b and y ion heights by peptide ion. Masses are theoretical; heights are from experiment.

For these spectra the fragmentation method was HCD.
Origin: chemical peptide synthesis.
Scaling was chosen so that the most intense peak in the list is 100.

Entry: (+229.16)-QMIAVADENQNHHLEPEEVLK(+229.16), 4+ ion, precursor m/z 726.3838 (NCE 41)
- mz[245.184] = 1 y2^2
- mz[358.229] = 44 b1
- mz[359.239] = 4 y4^2
- mz[376.276] = 90 y1
- mz[472.287] = 1 y6^2
- mz[489.269] = 68 b2
- mz[489.360] = 87 y2
- mz[588.428] = 27 y3
- mz[602.353] = 61 b3
- mz[653.990] = 1 b15^3
- mz[661.880] = 1 y9^2
- mz[673.390] = 100 b4
- mz[717.471] = 22 y4
- mz[772.459] = 32 b5
- mz[787.430] = 1 y11^2
- mz[790.888] = 10 b12^2
- mz[843.496] = 10 b6
- mz[846.513] = 8 y5
- mz[859.418] = 10 b13^2
- mz[915.960] = 3 b14^2
- mz[943.566] = 22 y6
- mz[958.523] = 18 b7
- mz[980.481] = 6 b15^2
- mz[1072.609] = 5 y7
- mz[1087.566] = 5 b8
- mz[1185.693] = 4 y8
- mz[1201.608] = 3 b9
- mz[1322.752] = 2 y9
- mz[1329.667] = 3 b10
- mz[1443.710] = 5 b11
- mz[1580.769] = 1 b12

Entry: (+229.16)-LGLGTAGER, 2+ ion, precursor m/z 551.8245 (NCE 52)
- mz[175.119] = 100 y1
- mz[304.162] = 5 y2
- mz[343.254] = 26 b1
- mz[361.183] = 5 y3
- mz[400.276] = 48 b2
- mz[432.220] = 8 y4
- mz[513.360] = 19 b3
- mz[533.268] = 3 y5
- mz[570.381] = 29 b4
- mz[590.289] = 5 y6
- mz[671.429] = 13 b5
- mz[703.373] = 2 y7
- mz[742.466] = 2 b6
- mz[760.395] = 5 y8
- mz[799.488] = 2 b7

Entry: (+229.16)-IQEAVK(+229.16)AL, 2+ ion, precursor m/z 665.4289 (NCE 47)
- mz[132.102] = 2 y1
- mz[343.254] = 88 b1
- mz[471.313] = 58 b2
- mz[560.397] = 39 y3
- mz[564.363] = 5 b6^2
- mz[600.355] = 100 b3
- mz[659.465] = 16 y4
- mz[671.393] = 89 b4
- mz[730.502] = 13 y5
- mz[770.461] = 29 b5
- mz[859.545] = 7 y6
- mz[987.604] = 8 y7

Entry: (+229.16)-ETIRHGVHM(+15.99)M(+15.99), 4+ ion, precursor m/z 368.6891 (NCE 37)
- mz[166.053] = 20 y1
- mz[289.506] = 13 b5^3
- mz[308.514] = 3 b6^3
- mz[313.089] = 4 y2
- mz[359.213] = 48 b1
- mz[365.226] = 49 b4^2
- mz[387.223] = 4 b8^3
- mz[433.756] = 17 b5^2
- mz[450.148] = 3 y3
- mz[460.260] = 52 b2
- mz[462.267] = 100 b6^2
- mz[511.801] = 97 b7^2
- mz[573.345] = 19 b3
- mz[580.330] = 9 b8^2
- mz[729.446] = 14 b4
- mz[923.526] = 3 b6

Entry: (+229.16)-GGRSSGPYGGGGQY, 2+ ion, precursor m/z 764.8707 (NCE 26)
- mz[182.081] = 2 y1
- mz[287.192] = 2 b1
- mz[310.140] = 4 y2
- mz[367.161] = 2 y3
- mz[481.204] = 3 y5
- mz[496.262] = 10 b8^2
- mz[500.314] = 5 b3
- mz[524.772] = 7 b9^2
- mz[538.226] = 9 y6
- mz[553.283] = 7 b10^2
- mz[581.794] = 7 b11^2
- mz[587.346] = 3 b4
- mz[610.305] = 11 b12^2
- mz[674.334] = 100 b13^2
- mz[731.400] = 5 b6
- mz[798.342] = 5 y8
- mz[855.363] = 4 y9
- mz[991.516] = 5 b8
- mz[1048.537] = 2 b9

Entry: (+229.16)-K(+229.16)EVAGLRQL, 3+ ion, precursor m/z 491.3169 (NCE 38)
- mz[132.102] = 9 y1
- mz[260.160] = 5 y2
- mz[294.218] = 12 b1^2
- mz[358.739] = 69 b2^2
- mz[408.273] = 29 b3^2
- mz[416.262] = 5 y3
- mz[443.792] = 29 b4^2
- mz[472.302] = 100 b5^2
- mz[528.845] = 61 b6^2
- mz[529.346] = 41 y4
- mz[586.367] = 22 y5
- mz[606.895] = 16 b7^2
- mz[657.404] = 94 y6
- mz[756.473] = 24 y7
- mz[885.515] = 14 y8
- mz[943.598] = 3 b5

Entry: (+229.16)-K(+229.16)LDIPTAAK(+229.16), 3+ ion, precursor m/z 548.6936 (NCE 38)
- mz[294.218] = 3 b1^2
- mz[350.760] = 2 b2^2
- mz[358.729] = 5 y5^2
- mz[376.276] = 6 y1
- mz[408.273] = 100 b3^2
- mz[447.313] = 7 y2
- mz[464.815] = 10 b4^2
- mz[513.342] = 3 b5^2
- mz[518.350] = 8 y3
- mz[563.865] = 3 b6^2
- mz[599.384] = 1 b7^2
- mz[619.398] = 6 y4
- mz[716.450] = 13 y5
- mz[815.539] = 6 b3
- mz[829.534] = 4 y6
- mz[928.623] = 2 b4

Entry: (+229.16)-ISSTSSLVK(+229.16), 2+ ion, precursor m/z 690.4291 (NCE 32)
- mz[343.254] = 68 b1
- mz[376.276] = 100 y1
- mz[430.286] = 29 b2
- mz[475.344] = 38 y2
- mz[517.318] = 16 b3
- mz[588.428] = 15 y3
- mz[618.366] = 14 b4
- mz[675.460] = 20 y4
- mz[705.398] = 16 b5
- mz[762.492] = 25 y5
- mz[792.430] = 24 b6
- mz[863.540] = 15 y6
- mz[905.514] = 37 b7
- mz[950.572] = 23 y7
- mz[1004.583] = 35 b8
- mz[1037.604] = 85 y8

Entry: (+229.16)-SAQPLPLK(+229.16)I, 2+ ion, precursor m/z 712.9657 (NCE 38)
- mz[317.202] = 28 b1
- mz[350.252] = 2 y4^2
- mz[388.239] = 44 b2
- mz[489.360] = 21 y2
- mz[516.298] = 100 b3
- mz[602.444] = 3 y3
- mz[613.351] = 11 b4
- mz[647.418] = 23 b8^2
- mz[699.497] = 96 y4
- mz[726.435] = 43 b5
- mz[812.581] = 9 y5
- mz[909.633] = 53 y6
- mz[936.572] = 5 b7
- mz[1037.692] = 3 y7
- mz[1108.729] = 5 y8